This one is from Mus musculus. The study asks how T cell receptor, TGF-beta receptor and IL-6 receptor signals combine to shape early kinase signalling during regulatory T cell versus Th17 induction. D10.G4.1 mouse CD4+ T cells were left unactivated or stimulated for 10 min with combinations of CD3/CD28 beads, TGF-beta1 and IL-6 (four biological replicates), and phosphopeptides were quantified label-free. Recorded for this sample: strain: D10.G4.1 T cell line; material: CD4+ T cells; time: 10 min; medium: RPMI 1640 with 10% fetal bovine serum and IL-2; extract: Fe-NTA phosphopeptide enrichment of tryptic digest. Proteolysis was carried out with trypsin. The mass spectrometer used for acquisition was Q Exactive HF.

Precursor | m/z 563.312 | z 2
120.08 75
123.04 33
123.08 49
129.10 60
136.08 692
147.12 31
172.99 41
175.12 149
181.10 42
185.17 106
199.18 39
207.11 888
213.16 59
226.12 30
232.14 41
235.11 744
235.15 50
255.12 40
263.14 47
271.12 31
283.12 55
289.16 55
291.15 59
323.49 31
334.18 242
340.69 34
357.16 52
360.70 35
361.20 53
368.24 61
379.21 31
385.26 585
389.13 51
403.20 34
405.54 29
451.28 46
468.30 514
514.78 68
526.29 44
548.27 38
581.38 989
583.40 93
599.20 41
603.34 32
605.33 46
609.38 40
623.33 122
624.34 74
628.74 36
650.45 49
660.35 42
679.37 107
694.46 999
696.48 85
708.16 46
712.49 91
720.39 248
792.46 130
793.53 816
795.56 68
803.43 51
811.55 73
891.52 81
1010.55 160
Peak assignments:
175.12 y1 +R
385.26 y3 +PL
679.37 y5 +IT[Phospho]
792.46 y6 +L
891.52 y7 +V
235.11 b2 +AY
334.18 b3 +V
368.24 y3-NH3
468.30 y4-H3PO4
548.27 y4-H2O
581.38 y5-H3PO4
694.46 y6-H3PO4
793.53 y7-H3PO4
207.11 a2
185.17 int(VL-CO)
213.16 int(VL)
263.14 int(YV)
136.08 imm(Y)
Best hit: AYVLIT[Phospho]PLR
Posterior probability: 0.98
Other contenders: n/a
Mods: phosphorylation on T6
Molecular formula: C50H85N12O15P
Intensity explained: 73%
Bond coverage: 5 of 8
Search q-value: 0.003
Protein's organism: Mus musculus
Observed mass: 1124.609 Da